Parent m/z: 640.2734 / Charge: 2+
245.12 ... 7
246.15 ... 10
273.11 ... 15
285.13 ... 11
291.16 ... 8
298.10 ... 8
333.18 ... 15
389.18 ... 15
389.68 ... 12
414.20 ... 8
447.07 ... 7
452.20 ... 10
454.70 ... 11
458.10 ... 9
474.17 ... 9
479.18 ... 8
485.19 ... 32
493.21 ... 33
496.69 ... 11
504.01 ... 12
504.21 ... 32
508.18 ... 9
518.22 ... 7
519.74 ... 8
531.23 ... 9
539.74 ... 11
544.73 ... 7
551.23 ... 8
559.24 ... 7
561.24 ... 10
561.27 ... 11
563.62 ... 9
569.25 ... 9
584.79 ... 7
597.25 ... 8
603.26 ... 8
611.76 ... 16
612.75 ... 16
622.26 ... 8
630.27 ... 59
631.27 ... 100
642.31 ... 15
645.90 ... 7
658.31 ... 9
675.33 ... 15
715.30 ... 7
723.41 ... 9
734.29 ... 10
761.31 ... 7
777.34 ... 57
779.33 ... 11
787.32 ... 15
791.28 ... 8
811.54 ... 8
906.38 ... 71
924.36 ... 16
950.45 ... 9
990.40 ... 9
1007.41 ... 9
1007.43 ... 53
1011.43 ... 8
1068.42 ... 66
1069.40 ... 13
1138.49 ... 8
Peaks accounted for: [(246.15, "y2 +AR"), (333.18, "y3 +S"), (493.21, "y4 +C(cam)"), (630.27, "y5 +H"), (777.34, "y6 +F"), (389.18, "y6++"), (906.38, "y7 +E"), (1007.43, "y8 +T"), (504.21, "y8++"), (539.74, "y9++ +A"), (611.76, "y11++ +SG"), (273.11, "b4"), (787.32, "b8"), (990.40, "y8-NH3"), (531.23, "y9-NH3++"), (559.24, "y10-H2O++"), (603.26, "y11-NH3++"), (485.19, "b6-H2O"), (245.12, "a4"), (631.27, "precursor-H2O++")]
Leading candidate: GSGATEFHC(cam)SAR 0.99
PTMs: carbamidomethylation on C9 | Molecular formula: C51H78N18O19S | Intensity explained: 55% | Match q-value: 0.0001 | Observed mass: 1278.532 Da | Termini: one end was not made by the enzyme | Order taken from the database: S2-G3, A11-R12

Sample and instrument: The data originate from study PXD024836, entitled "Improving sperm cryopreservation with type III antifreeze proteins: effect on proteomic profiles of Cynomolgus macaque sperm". The sample: organism: Macaca fascicularis; material: sperm. The proteins were cleaved with trypsin. Instrument: timsTOF Pro.